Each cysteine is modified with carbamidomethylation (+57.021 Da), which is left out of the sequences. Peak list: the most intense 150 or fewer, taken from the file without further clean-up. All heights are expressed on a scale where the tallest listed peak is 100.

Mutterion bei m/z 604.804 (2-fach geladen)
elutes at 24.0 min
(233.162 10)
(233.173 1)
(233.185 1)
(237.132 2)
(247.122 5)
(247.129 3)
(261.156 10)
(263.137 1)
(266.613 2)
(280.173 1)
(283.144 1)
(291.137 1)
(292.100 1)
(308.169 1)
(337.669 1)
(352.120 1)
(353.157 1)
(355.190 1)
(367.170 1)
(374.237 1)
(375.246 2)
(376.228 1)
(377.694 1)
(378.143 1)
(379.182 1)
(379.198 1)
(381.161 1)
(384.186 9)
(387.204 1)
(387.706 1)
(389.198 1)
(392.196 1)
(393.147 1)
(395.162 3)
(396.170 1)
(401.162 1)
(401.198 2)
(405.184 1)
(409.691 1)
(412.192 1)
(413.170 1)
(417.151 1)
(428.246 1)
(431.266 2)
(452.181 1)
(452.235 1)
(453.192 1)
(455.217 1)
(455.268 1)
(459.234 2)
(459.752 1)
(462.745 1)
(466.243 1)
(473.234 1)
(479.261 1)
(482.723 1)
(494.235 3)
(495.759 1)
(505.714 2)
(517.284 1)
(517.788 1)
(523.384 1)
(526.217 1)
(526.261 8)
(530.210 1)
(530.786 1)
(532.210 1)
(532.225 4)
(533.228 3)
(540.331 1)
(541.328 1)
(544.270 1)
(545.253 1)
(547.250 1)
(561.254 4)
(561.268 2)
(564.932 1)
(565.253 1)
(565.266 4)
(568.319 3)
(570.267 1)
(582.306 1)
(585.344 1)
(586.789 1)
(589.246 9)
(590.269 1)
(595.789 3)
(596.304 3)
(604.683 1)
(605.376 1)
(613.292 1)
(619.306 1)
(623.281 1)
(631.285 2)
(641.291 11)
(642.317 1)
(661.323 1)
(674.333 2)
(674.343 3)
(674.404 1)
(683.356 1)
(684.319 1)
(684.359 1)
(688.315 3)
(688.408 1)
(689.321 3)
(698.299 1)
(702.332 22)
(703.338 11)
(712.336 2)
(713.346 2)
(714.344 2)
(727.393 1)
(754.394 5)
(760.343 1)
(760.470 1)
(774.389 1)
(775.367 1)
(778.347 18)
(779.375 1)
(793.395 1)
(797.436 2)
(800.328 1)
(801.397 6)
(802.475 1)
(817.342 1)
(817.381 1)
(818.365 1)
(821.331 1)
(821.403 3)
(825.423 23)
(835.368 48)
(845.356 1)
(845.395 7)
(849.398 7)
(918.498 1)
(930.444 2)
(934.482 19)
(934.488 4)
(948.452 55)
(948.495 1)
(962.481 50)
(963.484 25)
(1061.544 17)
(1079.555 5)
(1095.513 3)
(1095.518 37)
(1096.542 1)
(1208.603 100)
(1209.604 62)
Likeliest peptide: IFIGHDAAHVE (very strong, 99%)
Mods: none
Chemical formula: C55H81N15O16
Calculated mass: 1207.5986 Da
Share of listed intensity explained: 68%
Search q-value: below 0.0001
Measured neutral mass: 1207.593 Da
Peptide ends: one end was not made by the enzyme
Ion assignments:
ion	m/z
p	1208.603
p 13C	1209.604
y9	948.452
b9	962.481
y8	835.368
y10	1095.518
b9 13C	963.484
b8	825.423
y7	778.347
b10	1061.544
y6	641.291
b2	261.156
a2	233.162
y3	384.186
y5	526.261
b7	754.394
a9	934.488
b5	568.319
y2	247.129
b4	431.266
y9-H2O	930.444
y6-H2O	623.281
b6	683.356
b3	374.237
a5	540.331
b6 13C	684.359
b7 2+	377.694
y4	455.217
int(IGH)	308.169
y7-H2O	760.343

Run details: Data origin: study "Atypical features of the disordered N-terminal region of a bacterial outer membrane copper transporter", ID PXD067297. Species of origin: Caulobacter vibrioides NA1000. Protease for the digest: trypsin. The mass spectrometer was timsTOF Pro.